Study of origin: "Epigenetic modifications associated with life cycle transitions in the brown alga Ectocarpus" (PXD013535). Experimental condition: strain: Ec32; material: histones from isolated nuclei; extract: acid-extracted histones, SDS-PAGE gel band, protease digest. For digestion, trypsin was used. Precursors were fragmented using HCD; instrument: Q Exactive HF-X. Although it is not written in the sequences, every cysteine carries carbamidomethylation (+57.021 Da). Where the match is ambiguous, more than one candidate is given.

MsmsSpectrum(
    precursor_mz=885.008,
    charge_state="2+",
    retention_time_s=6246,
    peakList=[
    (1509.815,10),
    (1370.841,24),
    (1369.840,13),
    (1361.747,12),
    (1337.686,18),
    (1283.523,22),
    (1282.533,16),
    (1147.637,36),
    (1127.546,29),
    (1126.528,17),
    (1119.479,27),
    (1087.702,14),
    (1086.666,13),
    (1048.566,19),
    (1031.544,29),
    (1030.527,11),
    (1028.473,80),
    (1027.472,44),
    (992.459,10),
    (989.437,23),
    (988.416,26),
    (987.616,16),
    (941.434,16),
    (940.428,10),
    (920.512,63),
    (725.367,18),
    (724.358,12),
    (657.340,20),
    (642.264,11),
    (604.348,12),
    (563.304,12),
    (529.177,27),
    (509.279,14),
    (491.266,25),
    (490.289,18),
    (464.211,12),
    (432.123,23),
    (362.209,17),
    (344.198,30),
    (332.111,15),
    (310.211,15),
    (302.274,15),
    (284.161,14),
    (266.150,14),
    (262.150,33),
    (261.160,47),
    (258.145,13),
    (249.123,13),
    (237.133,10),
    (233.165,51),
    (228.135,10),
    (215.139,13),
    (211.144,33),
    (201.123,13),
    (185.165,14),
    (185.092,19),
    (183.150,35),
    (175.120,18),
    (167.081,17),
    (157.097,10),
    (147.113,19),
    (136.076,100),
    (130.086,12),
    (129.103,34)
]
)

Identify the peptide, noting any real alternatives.
- FIFTLVQPFLTSVEK, probability 90%

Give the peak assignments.
y1-H2O 129.103 | y1-NH3 130.086 | y1 147.113 | a2 233.165 | y2-H2O 258.145 | b2 261.160 | IFT-H2O internal 344.198 | IFT internal 362.209 | b4-H2O 491.266 | b4 509.279 | y5 563.304 | b5-H2O 604.348 | y8 920.512 | y9-NH3 1031.544 | y9 1048.566 | y10 1147.637

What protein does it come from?
Oxidoreductase (Esi_0002_0188, D7FQ66), residues 265 to 279.

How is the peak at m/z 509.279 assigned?
The peak at m/z 509.279 belongs to b4, i.e. the first 4 residues (FIFT), charge 1+.

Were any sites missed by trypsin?
The peptide contains none.